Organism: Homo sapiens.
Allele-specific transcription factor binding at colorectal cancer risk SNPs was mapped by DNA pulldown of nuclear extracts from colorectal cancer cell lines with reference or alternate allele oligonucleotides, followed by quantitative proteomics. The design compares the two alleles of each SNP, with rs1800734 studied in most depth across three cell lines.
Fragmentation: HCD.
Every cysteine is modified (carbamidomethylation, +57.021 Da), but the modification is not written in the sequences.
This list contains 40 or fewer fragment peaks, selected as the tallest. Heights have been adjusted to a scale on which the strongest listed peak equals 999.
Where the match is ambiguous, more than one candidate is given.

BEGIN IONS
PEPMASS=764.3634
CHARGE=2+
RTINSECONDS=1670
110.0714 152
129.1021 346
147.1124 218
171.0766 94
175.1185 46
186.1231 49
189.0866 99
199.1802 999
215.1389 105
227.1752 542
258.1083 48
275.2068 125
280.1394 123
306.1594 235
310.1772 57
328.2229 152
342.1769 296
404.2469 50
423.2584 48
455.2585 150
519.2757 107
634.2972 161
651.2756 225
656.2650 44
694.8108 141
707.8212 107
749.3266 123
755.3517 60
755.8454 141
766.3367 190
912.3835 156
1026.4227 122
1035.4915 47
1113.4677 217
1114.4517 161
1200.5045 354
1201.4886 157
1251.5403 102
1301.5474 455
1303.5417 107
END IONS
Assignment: LLTSSNYDDDEKK
Probability correct: 99%
Next best: none
Mass error: +1.4 ppm
Share of listed intensity explained: 70%
Residues the ladder does not order: none
Fragment assignments:
y(1)-H2O: 129.1021
y(1): 147.1124
TS-H2O internal: 171.0766
TS internal: 189.0866
a(2): 199.1802
LT internal: 215.1389
b(2): 227.1752
y(2): 275.2068
b(3): 328.2229
y(3): 404.2469
y(4): 519.2757
y(5): 634.2972
y(11) 2+: 651.2756
y(12) 2+: 707.8212
y(6): 749.3266
precursor-H2O 2+: 755.3517
precursor-NH3 2+: 755.8454
y(7): 912.3835
y(8): 1026.4227
y(9): 1113.4677
y(10): 1200.5045
y(11): 1301.5474